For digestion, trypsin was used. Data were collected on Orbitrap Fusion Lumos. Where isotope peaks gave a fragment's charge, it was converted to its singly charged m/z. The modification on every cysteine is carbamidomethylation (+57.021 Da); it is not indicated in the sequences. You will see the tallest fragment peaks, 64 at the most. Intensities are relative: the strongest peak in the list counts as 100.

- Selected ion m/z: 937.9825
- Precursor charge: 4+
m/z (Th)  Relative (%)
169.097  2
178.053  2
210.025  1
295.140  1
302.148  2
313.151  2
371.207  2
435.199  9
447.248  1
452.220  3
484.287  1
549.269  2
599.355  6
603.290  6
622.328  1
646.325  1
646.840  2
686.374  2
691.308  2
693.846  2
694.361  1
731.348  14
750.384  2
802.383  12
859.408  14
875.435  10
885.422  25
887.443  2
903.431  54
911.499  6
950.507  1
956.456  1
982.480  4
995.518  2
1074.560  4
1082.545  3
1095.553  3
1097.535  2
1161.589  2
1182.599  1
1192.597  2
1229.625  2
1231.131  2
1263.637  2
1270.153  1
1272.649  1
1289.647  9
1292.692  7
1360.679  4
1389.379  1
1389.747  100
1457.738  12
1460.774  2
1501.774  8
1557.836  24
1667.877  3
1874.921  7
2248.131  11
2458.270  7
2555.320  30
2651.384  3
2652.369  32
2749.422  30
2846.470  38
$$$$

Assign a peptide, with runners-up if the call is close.
RYDPAQATPPPPPLPSQYSQPAPPLSSSSLHIHSK - 0.99

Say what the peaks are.
PA internal 169.097
PSQ-H2O internal 295.140
b5++ 302.148
PSQ internal 313.151
y3 371.207
b3 435.199
b8++ 452.220
y4 484.287
b10++ 549.269
PPPPPL internal 599.355
b5 603.290
b12++ 646.325
y13-H2O++ 686.374
b6 731.348
b7 802.383
a8 875.435
b8-H2O 885.422
b8 903.431
b9-H2O 982.480
y9 995.518
y10 1082.545
b10 1097.535
y23++ 1229.625
y12 1292.692
y13 1389.747
y14 1460.774
b14 1501.774
y15 1557.836
y21 2248.131
y23 2458.270
y24 2555.320
y25 2652.369
y26 2749.422
y27 2846.470

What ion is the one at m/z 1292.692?
m/z 1292.692 is due to y12, that is, the last 12 residues (PLSSSSLHIHSK), charge 1+.

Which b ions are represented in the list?
b3, b5, b6, b7, b8, b10, b12 and b14.